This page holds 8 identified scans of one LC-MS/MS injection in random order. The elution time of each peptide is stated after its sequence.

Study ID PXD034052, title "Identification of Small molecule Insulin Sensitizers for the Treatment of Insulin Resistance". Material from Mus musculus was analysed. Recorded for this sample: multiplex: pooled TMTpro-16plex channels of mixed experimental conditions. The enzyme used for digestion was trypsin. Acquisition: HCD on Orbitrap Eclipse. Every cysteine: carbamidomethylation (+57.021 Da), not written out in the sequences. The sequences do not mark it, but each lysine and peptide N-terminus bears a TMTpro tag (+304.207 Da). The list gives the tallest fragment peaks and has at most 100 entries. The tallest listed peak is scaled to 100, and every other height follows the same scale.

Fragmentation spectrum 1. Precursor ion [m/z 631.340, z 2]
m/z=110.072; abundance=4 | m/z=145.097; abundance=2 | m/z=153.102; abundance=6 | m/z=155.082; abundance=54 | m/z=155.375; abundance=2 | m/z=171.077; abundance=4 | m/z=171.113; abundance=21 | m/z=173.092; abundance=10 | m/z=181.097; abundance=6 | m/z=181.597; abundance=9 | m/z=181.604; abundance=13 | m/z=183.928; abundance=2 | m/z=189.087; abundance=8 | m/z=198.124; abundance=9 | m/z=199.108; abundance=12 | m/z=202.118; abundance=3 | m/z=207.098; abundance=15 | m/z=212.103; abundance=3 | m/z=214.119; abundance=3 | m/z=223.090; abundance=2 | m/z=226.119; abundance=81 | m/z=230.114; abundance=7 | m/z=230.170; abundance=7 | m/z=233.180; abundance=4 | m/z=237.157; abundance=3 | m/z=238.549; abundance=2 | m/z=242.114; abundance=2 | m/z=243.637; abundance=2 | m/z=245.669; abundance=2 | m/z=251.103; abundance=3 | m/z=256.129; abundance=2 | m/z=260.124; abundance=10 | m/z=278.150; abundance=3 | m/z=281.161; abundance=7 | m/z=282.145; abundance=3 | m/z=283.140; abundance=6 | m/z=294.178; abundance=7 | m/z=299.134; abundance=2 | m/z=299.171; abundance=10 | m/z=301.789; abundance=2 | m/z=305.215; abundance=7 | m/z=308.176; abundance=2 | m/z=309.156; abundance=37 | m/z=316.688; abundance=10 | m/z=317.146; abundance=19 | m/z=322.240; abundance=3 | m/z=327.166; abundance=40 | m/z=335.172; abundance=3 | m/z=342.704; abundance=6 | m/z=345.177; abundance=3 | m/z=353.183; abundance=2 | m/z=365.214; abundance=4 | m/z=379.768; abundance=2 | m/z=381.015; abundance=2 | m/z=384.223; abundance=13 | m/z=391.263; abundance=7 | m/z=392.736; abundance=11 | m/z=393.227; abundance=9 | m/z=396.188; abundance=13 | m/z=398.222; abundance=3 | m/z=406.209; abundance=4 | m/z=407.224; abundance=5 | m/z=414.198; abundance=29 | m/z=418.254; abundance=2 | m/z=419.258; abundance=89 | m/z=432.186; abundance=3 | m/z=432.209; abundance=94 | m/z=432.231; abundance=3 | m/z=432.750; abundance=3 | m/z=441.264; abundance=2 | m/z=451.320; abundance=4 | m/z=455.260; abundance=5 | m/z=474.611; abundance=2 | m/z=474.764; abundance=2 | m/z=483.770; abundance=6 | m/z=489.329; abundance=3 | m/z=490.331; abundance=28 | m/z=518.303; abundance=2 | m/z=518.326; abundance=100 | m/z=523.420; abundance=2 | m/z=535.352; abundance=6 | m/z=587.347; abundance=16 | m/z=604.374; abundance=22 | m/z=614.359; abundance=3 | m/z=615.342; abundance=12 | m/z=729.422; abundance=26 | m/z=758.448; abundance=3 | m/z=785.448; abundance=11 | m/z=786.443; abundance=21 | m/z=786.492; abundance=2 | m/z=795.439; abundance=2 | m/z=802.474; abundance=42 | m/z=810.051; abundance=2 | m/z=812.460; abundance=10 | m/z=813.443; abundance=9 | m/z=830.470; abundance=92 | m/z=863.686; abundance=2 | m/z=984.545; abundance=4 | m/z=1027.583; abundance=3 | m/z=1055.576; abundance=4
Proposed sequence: NVNPTPGATS - 0.99
Assignments:
145.10,internal AT-CO
155.08,internal PG
171.11,internal PT-CO
173.09,internal AT
181.10,internal PT-H2O
189.09,y2-H2O+
199.11,internal PT
207.10,y2+
212.10,internal NP
214.12,internal VN
226.12,internal PGA
230.11,internal GAT
256.13,internal TPG
260.12,y3-H2O+
305.22,whole tag
317.15,y4-H2O+
327.17,internal TPGA
353.18,internal PTPG
391.26,a1+
414.20,y5-H2O+
419.26,b1+
432.21,y5+
490.33,a2+
518.33,b2+
604.37,a3+
614.36,b3-H2O+
615.34,b3-NH3+
729.42,b4+
802.47,a5+
812.46,b5-H2O+
813.44,b5-NH3+
830.47,b5+
984.55,b7+
1027.58,a8+
1055.58,b8+
RT: 6.3 min

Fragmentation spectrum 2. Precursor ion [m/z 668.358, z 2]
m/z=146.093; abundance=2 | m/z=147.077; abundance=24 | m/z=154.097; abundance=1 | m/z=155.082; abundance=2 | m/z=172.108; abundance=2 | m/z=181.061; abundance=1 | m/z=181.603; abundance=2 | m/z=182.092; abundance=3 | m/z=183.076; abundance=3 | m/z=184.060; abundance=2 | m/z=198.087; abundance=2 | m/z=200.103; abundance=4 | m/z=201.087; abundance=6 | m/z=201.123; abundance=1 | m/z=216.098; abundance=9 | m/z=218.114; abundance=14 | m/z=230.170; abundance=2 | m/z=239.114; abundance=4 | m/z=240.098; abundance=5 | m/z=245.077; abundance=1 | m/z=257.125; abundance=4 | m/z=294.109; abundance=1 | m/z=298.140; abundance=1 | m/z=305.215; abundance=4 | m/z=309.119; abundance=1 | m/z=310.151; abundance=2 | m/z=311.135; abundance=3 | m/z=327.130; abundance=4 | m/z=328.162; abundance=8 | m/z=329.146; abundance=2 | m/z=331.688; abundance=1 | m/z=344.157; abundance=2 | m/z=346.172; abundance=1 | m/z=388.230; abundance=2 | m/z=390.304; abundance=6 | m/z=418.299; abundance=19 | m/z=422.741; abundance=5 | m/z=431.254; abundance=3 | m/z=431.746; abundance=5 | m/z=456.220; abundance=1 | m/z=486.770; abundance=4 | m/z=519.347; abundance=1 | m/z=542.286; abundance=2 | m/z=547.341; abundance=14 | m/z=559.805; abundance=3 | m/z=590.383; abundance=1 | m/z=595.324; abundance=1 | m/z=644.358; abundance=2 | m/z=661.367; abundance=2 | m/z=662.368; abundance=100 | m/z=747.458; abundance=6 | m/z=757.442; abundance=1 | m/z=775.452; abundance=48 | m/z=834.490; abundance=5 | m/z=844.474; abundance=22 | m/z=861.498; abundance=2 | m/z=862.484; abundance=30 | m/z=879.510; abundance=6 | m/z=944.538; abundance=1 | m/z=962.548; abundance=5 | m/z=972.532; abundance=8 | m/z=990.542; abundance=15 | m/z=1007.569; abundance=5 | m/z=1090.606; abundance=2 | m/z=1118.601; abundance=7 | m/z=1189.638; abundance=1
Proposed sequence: IEDLSQQAQ - 0.99
Assignments:
147.08,y1+
198.09,internal SQ-H2O
200.10,y2-H2O+
201.09,y2-NH3+
201.12,internal LS
216.10,internal SQ
218.11,y2+
245.08,internal ED
257.13,internal QQ
305.22,whole tag
328.16,y3-H2O+
329.15,y3-NH3+
344.16,internal SQQ
346.17,y3+
390.30,a1+
418.30,b1+
456.22,y4-H2O+
519.35,a2+
547.34,b2+
644.36,b3-H2O+
662.37,b3+
747.46,a4+
757.44,b4-H2O+
775.45,b4+
834.49,a5+
844.47,b5-H2O+
862.48,b5+
962.55,a6+
972.53,b6-H2O+
990.54,b6+
1090.61,a7+
1118.60,b7+
1189.64,b8+
RT: 16.6 min

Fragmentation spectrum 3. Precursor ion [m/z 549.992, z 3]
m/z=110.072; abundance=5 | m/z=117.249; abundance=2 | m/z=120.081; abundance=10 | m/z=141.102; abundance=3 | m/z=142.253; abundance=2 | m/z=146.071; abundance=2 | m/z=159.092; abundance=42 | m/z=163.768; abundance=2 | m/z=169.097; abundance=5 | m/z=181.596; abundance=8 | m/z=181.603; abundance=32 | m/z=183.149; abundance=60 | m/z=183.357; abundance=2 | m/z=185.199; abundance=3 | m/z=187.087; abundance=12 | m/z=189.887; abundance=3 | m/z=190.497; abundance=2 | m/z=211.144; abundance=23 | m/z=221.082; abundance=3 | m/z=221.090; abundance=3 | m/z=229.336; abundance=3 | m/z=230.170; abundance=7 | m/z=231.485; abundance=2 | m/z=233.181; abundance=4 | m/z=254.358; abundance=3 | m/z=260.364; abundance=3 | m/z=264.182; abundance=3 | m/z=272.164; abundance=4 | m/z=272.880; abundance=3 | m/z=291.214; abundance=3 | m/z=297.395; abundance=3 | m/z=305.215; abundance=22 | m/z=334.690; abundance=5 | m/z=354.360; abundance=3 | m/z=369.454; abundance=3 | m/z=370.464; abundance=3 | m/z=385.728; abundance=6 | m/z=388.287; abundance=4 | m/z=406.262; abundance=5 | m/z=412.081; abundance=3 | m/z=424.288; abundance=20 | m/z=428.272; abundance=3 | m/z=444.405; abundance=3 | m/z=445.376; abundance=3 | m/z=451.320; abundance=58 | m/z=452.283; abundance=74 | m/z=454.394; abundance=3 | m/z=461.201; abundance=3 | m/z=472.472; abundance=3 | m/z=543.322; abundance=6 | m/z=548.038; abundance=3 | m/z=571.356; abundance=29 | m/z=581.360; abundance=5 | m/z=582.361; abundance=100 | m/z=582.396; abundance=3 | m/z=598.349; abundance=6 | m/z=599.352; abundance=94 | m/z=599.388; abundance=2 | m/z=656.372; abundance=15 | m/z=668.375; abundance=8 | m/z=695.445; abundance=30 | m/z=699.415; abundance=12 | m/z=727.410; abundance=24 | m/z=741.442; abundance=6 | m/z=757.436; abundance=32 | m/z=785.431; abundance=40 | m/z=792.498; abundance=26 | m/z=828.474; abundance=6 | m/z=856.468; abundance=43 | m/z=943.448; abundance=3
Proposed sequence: FFWAPIMK - 0.99
Assignments:
120.08,imm(F)
141.10,internal AP-CO
159.09,imm(W)
169.10,internal AP
183.15,internal PI-CO
211.14,internal PI
305.22,whole tag
424.29,a1+
451.32,y1+
452.28,b1+
571.36,a2+
582.36,y2+
599.35,b2+
695.45,y3+
757.44,a3+
785.43,b3+
792.50,y4+
828.47,a4+
856.47,b4+
RT: 77.6 min

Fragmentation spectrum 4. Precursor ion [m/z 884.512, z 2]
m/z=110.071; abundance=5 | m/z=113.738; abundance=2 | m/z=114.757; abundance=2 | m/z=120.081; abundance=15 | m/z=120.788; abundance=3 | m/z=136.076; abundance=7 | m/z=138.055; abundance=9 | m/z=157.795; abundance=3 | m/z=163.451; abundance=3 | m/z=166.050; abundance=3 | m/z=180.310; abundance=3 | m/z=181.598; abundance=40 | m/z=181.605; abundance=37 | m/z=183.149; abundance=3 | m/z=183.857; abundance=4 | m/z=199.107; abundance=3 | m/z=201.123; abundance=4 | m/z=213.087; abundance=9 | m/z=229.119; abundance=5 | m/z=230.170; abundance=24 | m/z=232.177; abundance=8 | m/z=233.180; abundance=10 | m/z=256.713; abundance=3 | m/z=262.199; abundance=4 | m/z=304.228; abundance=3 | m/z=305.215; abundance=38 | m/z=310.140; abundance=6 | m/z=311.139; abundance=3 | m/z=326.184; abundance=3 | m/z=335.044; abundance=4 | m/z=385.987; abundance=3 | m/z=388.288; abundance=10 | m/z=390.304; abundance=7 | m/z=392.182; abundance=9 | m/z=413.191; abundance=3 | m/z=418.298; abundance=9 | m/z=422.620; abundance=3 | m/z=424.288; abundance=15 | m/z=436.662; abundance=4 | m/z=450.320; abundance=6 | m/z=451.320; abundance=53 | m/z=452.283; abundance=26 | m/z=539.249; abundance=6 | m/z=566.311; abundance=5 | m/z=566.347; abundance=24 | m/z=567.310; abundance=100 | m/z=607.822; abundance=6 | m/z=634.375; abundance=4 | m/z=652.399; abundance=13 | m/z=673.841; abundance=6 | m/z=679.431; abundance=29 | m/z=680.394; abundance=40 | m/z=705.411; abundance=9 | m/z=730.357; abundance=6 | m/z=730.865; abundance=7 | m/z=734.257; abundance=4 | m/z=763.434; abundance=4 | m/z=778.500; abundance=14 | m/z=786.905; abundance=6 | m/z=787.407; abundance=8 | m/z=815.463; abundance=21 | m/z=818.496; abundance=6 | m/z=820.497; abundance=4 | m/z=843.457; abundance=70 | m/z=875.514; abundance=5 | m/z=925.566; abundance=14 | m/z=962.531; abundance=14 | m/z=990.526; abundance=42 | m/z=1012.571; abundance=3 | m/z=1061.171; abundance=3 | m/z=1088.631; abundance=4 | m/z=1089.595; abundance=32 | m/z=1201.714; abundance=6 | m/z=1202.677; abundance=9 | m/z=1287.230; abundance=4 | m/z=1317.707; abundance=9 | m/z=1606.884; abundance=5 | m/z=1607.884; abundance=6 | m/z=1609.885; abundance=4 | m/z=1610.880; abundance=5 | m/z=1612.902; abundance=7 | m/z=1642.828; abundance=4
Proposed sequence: FDLYFVLDK - 0.99
Assignments:
120.08,imm(F)
136.08,imm(Y)
201.12,internal DL-CO
229.12,internal DL
305.22,whole tag
311.14,internal YF
392.18,internal DLY
424.29,a1+
451.32,y1+
452.28,b1+
539.25,internal DLYF
566.35,y2+
567.31,b2+
652.40,a3+
679.43,y3+
680.39,b3+
778.50,y4+
815.46,a4+
843.46,b4+
875.51,precursor-H2O++
925.57,y5+
962.53,a5+
990.53,b5+
1088.63,y6+
1089.60,b6+
1201.71,y7+
1202.68,b7+
1317.71,b8+
RT: 81.6 min

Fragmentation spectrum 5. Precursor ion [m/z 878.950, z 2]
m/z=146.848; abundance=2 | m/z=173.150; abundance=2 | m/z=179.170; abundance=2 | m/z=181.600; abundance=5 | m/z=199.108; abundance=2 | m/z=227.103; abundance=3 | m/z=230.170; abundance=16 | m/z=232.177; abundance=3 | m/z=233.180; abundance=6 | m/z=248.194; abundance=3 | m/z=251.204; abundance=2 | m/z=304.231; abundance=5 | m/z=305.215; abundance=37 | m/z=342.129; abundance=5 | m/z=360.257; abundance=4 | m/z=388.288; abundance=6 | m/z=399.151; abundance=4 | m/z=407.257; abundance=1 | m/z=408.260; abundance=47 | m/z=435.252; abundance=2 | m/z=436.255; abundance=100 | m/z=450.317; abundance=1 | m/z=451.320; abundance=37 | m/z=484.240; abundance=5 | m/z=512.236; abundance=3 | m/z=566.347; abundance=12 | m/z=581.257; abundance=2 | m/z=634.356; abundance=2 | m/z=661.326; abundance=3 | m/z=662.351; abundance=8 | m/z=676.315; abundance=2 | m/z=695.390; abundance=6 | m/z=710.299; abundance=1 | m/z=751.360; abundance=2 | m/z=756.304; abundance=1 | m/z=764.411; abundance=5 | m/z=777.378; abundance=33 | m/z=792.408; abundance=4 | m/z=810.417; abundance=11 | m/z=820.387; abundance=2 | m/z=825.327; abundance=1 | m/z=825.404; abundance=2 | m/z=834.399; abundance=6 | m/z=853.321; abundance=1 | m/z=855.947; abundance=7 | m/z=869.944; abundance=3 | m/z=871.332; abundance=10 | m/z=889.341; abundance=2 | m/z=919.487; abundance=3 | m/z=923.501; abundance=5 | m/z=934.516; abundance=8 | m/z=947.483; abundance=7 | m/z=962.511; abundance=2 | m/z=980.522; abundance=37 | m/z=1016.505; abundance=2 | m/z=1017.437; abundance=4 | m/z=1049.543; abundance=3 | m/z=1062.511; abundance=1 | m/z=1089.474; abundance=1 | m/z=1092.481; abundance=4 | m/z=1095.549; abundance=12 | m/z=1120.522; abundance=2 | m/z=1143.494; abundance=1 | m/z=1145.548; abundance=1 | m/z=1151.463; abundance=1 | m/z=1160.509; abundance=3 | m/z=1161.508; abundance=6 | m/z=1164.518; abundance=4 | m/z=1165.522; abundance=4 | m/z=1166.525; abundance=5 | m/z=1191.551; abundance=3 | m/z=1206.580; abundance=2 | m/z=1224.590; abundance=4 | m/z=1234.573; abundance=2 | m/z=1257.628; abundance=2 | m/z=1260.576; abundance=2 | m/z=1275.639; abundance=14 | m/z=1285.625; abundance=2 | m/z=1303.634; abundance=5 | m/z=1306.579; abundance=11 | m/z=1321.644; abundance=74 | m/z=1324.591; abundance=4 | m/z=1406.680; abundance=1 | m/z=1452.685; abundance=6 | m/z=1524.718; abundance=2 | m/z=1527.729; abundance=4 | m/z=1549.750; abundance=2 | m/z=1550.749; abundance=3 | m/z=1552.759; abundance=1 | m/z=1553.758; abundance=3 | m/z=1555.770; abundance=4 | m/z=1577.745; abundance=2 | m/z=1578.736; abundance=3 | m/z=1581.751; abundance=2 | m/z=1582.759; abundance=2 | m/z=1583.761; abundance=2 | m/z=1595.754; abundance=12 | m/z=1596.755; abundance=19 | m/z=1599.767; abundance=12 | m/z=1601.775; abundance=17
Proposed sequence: MPEDGLS(+27.99)EDK - 0.90
Assignments:
199.11,internal PE-CO
227.10,internal PE
305.22,whole tag
342.13,internal PED
399.15,internal PEDG
408.26,a1+
436.26,b1+
451.32,y1+
512.24,internal PEDGL
566.35,y2+
634.36,a3+
661.33,y9++
662.35,b3+
695.39,y3+
777.38,b4+
792.41,y4-H2O+
810.42,y4+
834.40,b5+
869.94,precursor-H2O++
919.49,a6+
923.50,y5+
947.48,b6+
962.51,y6-H2O+
980.52,y6+
1062.51,b7+
1095.55,y7+
1191.55,b8+
1206.58,y8-H2O+
1224.59,y8+
1303.63,y9-H2O+
1306.58,b9+
1321.64,y9+
RT: 18.6 min

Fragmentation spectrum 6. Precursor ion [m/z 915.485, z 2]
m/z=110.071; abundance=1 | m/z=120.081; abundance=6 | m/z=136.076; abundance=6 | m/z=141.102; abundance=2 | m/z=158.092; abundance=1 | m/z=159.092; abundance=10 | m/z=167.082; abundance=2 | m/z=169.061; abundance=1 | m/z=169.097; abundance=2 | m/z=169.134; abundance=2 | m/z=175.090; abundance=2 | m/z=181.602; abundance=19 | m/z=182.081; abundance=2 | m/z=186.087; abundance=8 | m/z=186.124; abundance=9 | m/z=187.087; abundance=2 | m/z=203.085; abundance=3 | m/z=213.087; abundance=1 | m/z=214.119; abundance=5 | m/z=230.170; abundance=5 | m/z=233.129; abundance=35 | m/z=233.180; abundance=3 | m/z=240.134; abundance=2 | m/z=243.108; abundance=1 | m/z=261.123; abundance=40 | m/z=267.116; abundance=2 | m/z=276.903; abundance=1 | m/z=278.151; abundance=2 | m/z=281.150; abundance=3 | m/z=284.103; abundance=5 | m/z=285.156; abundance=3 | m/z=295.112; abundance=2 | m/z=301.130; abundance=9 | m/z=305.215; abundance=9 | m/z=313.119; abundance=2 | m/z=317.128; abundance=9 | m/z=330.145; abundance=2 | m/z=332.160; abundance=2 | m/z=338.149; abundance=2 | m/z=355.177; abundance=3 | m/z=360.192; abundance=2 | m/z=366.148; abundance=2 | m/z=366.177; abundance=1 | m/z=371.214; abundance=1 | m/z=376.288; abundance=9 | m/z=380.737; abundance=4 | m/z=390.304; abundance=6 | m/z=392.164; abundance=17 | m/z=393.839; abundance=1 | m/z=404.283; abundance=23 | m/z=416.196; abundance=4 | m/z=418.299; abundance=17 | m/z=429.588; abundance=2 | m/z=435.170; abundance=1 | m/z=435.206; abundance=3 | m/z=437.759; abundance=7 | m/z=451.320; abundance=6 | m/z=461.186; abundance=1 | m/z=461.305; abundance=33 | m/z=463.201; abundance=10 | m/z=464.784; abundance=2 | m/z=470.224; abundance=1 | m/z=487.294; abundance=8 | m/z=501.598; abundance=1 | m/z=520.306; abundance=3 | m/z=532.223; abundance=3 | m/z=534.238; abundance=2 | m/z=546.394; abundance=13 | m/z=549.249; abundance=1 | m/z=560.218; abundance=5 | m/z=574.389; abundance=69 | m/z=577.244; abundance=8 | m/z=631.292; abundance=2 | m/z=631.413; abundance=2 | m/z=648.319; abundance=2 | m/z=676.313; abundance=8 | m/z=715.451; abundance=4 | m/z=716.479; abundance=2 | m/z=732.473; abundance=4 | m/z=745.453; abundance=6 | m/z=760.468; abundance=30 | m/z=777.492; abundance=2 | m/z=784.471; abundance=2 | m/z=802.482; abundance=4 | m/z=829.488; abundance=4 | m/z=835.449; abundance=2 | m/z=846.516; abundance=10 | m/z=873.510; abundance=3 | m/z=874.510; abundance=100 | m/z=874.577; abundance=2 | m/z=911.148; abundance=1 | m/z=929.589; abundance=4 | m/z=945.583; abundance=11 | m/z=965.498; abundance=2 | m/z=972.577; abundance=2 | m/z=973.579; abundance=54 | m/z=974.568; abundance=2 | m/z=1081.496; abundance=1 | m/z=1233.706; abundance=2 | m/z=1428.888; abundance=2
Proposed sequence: VGIWNVPYMANVY - 0.99
Assignments:
136.08,imm(Y)
158.09,internal AN-CO
159.09,imm(W)
175.09,internal MA-CO
182.08,y1+
186.09,internal AN
186.12,internal NV-CO
203.09,internal MA
214.12,internal NV
233.13,internal PY-CO
261.12,internal PY
267.12,internal YM-CO
281.15,y2+
285.16,internal ANV
295.11,internal YM
301.13,internal WN
305.22,whole tag
317.13,internal MAN
360.19,internal VPY
366.15,internal YMA
376.29,a1+
392.16,internal PYM
404.28,b1+
416.20,internal MANV
461.31,b2+
463.20,internal PYMA
546.39,a3+
574.39,b3+
577.24,internal PYMAN
676.31,internal PYMANV
732.47,a4+
760.47,b4+
846.52,a5+
874.51,b5+
945.58,a6+
973.58,b6+
1233.71,b8+
RT: 82.1 min

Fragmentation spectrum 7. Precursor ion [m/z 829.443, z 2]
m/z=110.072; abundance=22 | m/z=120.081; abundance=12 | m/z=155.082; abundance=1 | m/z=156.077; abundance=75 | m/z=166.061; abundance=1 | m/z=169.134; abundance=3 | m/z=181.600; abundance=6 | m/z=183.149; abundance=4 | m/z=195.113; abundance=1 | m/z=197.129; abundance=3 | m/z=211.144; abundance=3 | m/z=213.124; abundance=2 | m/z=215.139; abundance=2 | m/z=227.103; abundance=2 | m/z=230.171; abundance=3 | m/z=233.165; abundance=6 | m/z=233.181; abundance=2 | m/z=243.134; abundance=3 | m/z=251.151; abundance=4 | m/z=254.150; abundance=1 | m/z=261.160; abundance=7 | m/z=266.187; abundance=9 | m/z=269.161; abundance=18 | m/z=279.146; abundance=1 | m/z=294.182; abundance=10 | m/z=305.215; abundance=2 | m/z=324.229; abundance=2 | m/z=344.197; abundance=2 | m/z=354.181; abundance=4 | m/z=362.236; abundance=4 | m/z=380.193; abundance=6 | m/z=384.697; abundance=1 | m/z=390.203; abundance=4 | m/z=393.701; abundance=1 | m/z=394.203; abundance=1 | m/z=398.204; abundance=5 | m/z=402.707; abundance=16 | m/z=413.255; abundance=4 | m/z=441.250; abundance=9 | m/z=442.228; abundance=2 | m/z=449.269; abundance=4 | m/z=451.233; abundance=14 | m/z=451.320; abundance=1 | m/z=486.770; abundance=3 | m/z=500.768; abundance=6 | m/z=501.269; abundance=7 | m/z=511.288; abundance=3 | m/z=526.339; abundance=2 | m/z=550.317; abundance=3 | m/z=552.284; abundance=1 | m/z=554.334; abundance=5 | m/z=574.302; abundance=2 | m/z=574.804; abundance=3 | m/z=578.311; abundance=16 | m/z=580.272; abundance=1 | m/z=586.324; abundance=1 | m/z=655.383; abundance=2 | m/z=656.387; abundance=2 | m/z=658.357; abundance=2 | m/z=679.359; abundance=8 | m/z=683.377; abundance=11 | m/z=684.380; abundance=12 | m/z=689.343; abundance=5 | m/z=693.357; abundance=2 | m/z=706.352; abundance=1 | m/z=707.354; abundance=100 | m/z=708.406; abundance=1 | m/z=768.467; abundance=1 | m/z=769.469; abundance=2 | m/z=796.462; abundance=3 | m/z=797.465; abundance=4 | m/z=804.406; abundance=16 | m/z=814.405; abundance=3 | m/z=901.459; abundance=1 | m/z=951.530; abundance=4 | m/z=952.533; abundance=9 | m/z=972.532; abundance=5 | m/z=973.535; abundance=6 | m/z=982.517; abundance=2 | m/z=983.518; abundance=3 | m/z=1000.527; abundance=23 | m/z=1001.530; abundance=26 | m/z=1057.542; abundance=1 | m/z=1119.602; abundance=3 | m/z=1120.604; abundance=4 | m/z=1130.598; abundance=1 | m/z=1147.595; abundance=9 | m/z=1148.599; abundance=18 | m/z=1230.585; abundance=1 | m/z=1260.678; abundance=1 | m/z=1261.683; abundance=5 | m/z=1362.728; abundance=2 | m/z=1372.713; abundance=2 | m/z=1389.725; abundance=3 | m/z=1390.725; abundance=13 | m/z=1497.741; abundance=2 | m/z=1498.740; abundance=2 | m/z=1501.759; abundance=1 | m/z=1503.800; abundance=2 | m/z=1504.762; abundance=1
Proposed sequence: GSEEPPVFLEIH - 0.99
Assignments:
110.07,imm(H)
120.08,imm(F)
156.08,y1+
169.13,internal PV-CO
195.11,internal PP
197.13,internal PV
215.14,internal LE-CO
227.10,internal EP
233.17,internal FL-CO
243.13,internal LE
251.15,y2-H2O+
261.16,internal FL
269.16,y2+
294.18,internal PPV
305.22,whole tag
344.20,internal PVF
362.24,b1+
380.19,y3-H2O+
390.20,internal FLE
398.20,y3+
441.25,internal PPVF
449.27,b2+
511.29,y4+
550.32,a3+
554.33,internal PPVFL
578.31,b3+
586.32,internal PVFLE
658.36,y5+
679.36,a4+
683.38,internal PPVFLE
689.34,b4-H2O+
707.35,b4+
804.41,b5+
901.46,b6+
951.53,y8+
972.53,a7+
973.54,a7+ isotope
982.52,b7-H2O+
1000.53,b7+
1001.53,b7+ isotope
1119.60,a8+
1147.60,b8+
1260.68,b9+
1389.73,b10+
RT: 43.9 min

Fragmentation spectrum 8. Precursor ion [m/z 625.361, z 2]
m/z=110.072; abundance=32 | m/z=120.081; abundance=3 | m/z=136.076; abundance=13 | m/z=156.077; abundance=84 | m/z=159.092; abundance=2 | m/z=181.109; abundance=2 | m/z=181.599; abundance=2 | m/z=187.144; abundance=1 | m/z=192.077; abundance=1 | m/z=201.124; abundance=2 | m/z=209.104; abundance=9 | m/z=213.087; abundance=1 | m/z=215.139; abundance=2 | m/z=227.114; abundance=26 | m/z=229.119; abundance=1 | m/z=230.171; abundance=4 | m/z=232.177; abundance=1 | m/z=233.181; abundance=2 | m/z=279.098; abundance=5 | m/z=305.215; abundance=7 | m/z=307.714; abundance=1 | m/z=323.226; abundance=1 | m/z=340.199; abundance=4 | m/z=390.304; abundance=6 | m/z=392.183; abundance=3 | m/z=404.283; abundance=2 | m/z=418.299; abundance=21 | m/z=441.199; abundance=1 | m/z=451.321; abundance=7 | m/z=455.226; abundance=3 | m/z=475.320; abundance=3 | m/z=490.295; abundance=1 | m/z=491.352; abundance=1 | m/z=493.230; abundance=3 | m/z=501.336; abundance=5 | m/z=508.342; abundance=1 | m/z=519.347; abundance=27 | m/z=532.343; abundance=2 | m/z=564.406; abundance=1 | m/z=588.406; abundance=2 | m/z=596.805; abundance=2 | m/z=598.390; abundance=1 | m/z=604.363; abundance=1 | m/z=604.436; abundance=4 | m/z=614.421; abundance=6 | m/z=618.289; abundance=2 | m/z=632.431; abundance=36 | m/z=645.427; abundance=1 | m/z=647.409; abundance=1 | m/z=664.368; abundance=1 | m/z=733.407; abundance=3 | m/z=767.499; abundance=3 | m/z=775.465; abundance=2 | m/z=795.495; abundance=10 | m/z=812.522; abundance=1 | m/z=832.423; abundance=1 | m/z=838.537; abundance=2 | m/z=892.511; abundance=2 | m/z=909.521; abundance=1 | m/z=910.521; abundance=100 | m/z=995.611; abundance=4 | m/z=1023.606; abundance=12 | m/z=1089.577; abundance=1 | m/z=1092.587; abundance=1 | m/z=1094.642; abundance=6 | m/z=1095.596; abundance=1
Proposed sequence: LTLYDIAH - 0.99
Assignments:
110.07,imm(H)
136.08,imm(Y)
156.08,y1+
187.14,internal TL-CO
201.12,internal DI-CO
209.10,y2-H2O+
215.14,internal TL
227.11,y2+
229.12,internal DI
279.10,internal YD
305.22,whole tag
340.20,y3+
390.30,a1+
392.18,internal LYD
418.30,b1+
455.23,y4+
491.35,a2+
493.23,internal TLYD
501.34,b2-H2O+
519.35,b2+
604.44,a3+
614.42,b3-H2O+
618.29,y5+
632.43,b3+
767.50,a4+
795.50,b4+
832.42,y7+
892.51,b5-H2O+
910.52,b5+
995.61,a6+
1023.61,b6+
1094.64,b7+
RT: 39.7 min